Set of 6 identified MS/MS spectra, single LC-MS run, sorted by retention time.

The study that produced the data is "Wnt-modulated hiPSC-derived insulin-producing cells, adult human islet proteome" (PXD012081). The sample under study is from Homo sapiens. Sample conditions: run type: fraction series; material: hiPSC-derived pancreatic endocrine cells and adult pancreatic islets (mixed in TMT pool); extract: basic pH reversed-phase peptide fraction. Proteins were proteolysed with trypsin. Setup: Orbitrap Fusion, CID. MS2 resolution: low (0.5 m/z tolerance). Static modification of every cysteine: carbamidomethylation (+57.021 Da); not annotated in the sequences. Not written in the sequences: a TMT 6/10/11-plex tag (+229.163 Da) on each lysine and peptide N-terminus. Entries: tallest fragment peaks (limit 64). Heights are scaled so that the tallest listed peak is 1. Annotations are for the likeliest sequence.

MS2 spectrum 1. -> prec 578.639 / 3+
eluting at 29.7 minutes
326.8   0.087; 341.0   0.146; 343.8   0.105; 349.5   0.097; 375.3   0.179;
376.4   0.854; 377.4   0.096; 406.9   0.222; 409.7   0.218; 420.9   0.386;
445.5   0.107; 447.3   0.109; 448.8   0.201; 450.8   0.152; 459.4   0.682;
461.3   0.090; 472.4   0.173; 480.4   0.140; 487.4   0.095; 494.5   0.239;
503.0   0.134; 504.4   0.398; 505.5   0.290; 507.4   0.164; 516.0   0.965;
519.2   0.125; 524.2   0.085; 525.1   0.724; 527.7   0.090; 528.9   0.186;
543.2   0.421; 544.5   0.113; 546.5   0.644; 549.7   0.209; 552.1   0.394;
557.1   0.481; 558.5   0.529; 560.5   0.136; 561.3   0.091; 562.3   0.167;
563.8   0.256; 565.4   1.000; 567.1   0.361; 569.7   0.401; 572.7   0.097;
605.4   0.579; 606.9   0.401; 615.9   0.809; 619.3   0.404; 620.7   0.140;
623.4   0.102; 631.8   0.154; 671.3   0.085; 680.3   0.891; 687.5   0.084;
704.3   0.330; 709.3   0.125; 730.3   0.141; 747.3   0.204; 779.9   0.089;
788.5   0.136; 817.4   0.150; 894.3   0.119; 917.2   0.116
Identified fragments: b_4 or b_9++ = 680.3, y_1 = 376.4, b_7++ = 558.5, b_3 = 543.2, y_3 = 619.3, b_5++ = 420.9, b_6++ = 494.5, y_4 = 747.3, b_2 = 472.4, y_8++ = 631.8, b_4++ = 341.0, y_4-NH3 = 730.3, precursor-H2O+++ = 572.7, y_1 isotope = 377.4, y_6++ = 527.7
Assignment: IEAHCFQNEK
How sure: 0.99
Modifications: only the fixed ones
Molecular formula: C70[13C]8H122N18[15N]2O22S
Share of listed intensity explained: 27%
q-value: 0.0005
Taxon: Homo sapiens

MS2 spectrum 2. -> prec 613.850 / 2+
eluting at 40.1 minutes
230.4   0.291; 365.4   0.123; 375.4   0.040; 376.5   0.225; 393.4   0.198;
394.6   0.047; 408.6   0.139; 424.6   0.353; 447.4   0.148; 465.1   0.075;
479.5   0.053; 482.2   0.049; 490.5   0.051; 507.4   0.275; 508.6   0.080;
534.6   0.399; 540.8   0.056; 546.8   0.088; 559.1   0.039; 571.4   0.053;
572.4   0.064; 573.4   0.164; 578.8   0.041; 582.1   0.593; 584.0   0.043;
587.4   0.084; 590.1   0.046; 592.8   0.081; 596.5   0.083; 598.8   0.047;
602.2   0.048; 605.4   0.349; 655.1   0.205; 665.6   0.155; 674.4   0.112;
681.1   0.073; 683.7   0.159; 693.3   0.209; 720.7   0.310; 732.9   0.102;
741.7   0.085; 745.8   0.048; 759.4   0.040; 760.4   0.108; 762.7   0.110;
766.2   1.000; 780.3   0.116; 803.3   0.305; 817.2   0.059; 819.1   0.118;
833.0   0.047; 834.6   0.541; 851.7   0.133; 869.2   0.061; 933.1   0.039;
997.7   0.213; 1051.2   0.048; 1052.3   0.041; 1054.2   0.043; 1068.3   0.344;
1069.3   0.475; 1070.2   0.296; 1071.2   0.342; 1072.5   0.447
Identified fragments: b_3 = 534.6, y_1 = 376.5, y_2 or b_2 = 447.4, b_6 = 851.7, b_5 or y_5 = 780.3, y_5-H2O or b_5-H2O = 762.7
Assignment: GCSFVAK
How sure: 0.90
Modifications: only the fixed ones
Molecular formula: C49[13C]8H93N11[15N]2O14S
Share of listed intensity explained: 10%
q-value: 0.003
Taxon: Homo sapiens

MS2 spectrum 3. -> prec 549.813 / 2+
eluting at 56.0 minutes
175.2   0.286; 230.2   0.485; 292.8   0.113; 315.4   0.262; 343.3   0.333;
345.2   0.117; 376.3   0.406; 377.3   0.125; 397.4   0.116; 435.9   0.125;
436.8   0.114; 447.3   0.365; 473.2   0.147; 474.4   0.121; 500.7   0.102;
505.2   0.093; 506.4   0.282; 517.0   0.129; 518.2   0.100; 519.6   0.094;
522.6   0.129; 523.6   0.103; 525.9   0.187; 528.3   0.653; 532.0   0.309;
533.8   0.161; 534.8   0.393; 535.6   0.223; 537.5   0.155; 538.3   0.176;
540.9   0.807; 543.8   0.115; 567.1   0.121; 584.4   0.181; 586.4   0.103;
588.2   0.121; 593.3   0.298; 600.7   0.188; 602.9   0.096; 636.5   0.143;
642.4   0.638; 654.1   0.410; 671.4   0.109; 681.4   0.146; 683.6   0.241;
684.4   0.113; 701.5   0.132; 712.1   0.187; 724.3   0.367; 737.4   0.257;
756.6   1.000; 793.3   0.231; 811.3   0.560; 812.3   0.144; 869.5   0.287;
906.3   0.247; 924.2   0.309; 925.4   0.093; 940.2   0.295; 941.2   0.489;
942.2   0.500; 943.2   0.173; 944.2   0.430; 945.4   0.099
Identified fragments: y_6 = 756.6, precursor-H2O++ = 540.9, b_5 = 811.3, b_4 = 724.3, b_1 = 343.3, y_5 or b_3 = 593.3, y_1 = 175.2, b_2 or y_4 = 506.4, a_1 = 315.4, b_5 isotope = 812.3
Assignment: IYSMSLR
How sure: 0.98
Modifications: only the fixed ones
Molecular formula: C46[13C]4H84N11[15N]O13S
Share of listed intensity explained: 27%
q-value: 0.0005
Taxon: Homo sapiens

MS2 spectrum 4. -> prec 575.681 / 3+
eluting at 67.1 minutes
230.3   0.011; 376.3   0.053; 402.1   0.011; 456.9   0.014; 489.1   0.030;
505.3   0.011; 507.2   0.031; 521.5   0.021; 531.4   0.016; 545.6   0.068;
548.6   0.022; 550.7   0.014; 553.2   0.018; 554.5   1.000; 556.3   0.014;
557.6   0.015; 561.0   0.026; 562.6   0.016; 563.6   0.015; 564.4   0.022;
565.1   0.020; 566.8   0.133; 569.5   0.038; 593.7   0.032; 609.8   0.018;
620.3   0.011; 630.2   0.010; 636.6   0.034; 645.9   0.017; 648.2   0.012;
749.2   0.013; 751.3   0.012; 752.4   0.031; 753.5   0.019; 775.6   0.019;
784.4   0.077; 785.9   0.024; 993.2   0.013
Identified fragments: y_1 = 376.3, y_2 = 507.2, b_4++ = 489.1, y_7-H2O++ = 561.0
Assignment: KM[Oxidation]LEEIMK
How sure: 0.90
Modifications: oxidation on M2
Molecular formula: C68[13C]12H140N13[15N]3O20S2
Share of listed intensity explained: 7%
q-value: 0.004
Taxon: Homo sapiens

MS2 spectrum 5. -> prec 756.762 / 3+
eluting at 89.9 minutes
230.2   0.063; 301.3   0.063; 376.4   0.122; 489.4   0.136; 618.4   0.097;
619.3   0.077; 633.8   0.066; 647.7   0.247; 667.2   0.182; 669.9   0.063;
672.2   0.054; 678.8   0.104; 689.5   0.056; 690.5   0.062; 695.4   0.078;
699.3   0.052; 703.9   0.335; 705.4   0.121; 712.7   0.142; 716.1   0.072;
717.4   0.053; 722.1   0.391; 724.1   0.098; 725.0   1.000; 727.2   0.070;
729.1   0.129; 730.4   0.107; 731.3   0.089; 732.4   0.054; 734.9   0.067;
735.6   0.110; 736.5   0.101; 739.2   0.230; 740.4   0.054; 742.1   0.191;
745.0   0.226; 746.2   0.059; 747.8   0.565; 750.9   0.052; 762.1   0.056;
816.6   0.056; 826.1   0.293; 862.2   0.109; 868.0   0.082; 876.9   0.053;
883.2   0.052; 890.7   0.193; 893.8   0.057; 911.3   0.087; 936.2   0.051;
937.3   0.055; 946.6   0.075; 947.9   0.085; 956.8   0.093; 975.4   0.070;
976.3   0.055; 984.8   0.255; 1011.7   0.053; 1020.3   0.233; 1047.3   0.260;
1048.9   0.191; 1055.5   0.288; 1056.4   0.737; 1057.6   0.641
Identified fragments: y_4 = 747.8, b_9++ = 703.9, y_13++ = 984.8, b_8++ = 647.7, b_12++ = 890.7, y_7++ = 667.2, y_2 = 489.4, y_1 = 376.4, y_4-NH3 = 730.4, y_3 = 618.4, y_12++ = 911.3, b_1 = 301.3, b_5-NH3 = 689.5, precursor-H2O+++ = 750.9
Assignment: AFGNSTEKLDEELK
How sure: 0.99
Modifications: only the fixed ones
Molecular formula: C92[13C]12H169N20[15N]3O32
Share of listed intensity explained: 25%
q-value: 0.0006
Taxon: Homo sapiens

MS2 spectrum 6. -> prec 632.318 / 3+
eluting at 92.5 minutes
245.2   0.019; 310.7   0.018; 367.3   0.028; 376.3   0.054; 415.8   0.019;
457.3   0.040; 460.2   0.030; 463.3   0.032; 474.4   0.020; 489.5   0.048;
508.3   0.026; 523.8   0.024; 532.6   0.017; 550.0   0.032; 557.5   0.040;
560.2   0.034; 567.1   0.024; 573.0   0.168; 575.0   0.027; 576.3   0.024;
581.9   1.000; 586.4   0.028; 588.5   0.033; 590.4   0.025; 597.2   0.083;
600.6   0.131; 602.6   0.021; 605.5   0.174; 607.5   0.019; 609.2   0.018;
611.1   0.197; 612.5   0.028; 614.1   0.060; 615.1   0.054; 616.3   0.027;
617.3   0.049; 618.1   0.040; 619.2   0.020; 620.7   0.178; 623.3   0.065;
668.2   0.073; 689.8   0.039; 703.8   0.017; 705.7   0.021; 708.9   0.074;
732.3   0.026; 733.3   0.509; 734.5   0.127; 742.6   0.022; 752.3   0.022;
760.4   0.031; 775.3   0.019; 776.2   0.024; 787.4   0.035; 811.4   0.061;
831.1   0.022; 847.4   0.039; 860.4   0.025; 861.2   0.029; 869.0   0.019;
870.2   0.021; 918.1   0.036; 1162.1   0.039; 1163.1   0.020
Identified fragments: y_9++ = 581.9, b_4 = 733.3, b_8-H2O++ = 605.5, y_9-H2O++ or y_9-NH3++ = 573.0, b_4 isotope = 734.5, y_5 = 668.2, b_11++ = 811.4, b_2 = 457.3, y_4 = 508.3
Assignment: QVYLPM[Oxidation]SYCYAVR
How sure: 0.99
Modifications: oxidation on M6
Molecular formula: C83[13C]4H132N19[15N]O23S2
Share of listed intensity explained: 50%
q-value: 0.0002
Taxon: Homo sapiens